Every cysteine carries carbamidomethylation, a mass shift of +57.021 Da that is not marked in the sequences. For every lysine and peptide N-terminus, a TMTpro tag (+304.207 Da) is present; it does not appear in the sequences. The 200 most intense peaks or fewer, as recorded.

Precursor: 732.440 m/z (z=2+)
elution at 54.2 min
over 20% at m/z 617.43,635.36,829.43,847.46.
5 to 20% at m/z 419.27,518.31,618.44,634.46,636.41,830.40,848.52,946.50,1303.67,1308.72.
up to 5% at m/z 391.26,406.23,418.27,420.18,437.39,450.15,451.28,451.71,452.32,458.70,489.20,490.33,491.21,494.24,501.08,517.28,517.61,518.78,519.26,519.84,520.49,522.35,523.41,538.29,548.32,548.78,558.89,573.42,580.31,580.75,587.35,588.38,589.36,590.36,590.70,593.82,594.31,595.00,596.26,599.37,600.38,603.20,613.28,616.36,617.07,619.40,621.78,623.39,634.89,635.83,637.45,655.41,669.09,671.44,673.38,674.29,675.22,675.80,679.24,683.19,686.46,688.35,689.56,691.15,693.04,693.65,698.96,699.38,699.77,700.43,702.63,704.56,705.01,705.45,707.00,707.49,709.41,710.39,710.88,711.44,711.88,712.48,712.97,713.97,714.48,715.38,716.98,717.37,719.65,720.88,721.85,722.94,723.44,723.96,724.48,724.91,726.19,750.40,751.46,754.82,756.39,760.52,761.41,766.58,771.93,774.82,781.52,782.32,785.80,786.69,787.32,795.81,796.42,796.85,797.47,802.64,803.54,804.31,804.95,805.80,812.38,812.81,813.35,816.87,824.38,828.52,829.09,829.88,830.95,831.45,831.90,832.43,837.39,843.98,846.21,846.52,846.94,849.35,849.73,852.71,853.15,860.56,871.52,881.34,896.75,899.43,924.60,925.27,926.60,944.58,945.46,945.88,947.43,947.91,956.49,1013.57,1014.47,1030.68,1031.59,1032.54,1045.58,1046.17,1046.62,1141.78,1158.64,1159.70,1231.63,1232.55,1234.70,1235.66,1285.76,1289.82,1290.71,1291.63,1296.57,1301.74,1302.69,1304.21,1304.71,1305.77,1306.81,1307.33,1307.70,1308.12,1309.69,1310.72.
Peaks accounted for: 451.28 [y1+ +K], 635.36 [y3+ +PS], 847.46 [y5+ +PD], 946.50 [y6+ +V], 1045.58 [y7+ +V], 419.27 [b1+ +N], 518.31 [b2+ +V], 617.43 [b3+ +V], 829.43 [b5+ +PD], 490.33 [a2+], 589.36 [a3+], 723.44 [prec-H2O++], 420.18 [b1+ isotope], 618.44 [b3+ isotope], 848.52 [y5+ isotope], 947.43 [y6+ isotope]
First choice: NVVPDPSK (99%)
Backbone bonds with an ion: 5 of 7
Precursor neutral mass: 1462.865 Da
Order taken from the database: P4-D5, P6-S7

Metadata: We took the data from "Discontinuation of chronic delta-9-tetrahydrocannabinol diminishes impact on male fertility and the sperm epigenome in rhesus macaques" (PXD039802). The sample under study is from Macaca mulatta. Cleavage enzyme: trypsin. Spectrometer: Orbitrap Fusion. Fragment m/z values are accurate only to about 0.5.